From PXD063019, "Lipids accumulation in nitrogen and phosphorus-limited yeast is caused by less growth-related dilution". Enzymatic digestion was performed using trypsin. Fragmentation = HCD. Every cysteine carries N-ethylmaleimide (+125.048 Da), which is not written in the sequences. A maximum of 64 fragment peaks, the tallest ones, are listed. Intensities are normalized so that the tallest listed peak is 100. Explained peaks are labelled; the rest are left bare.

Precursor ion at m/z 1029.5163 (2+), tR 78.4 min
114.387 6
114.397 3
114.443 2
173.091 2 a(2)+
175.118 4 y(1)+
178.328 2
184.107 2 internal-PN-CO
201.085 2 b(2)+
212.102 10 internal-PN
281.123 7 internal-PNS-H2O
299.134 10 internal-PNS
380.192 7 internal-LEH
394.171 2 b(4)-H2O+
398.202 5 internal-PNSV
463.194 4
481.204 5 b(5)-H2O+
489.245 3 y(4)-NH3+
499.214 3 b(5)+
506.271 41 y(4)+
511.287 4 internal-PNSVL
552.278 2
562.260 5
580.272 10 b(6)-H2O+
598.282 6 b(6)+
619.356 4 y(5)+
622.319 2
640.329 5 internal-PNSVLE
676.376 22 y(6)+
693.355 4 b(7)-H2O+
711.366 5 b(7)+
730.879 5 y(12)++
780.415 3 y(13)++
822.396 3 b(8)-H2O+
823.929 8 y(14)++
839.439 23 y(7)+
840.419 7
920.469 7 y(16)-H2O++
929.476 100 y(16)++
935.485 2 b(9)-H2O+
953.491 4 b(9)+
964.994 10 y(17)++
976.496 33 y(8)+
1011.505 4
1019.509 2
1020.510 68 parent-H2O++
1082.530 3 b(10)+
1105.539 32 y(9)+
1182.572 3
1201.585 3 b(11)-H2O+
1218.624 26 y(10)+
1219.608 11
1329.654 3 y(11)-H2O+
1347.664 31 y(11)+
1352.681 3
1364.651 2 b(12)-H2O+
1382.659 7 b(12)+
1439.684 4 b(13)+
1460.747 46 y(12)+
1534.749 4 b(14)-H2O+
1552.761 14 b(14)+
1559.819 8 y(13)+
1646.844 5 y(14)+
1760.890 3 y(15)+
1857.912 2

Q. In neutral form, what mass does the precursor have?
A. Multiplying (m/z − 1.00728) by 2 gives a neutral mass of 2057.018 Da.

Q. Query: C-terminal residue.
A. Arginine, i.e. R.

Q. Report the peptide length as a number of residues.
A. Peptide length = 18 residues.

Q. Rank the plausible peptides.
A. EAPNSVLELEHYGLPFSR
Certainty: very high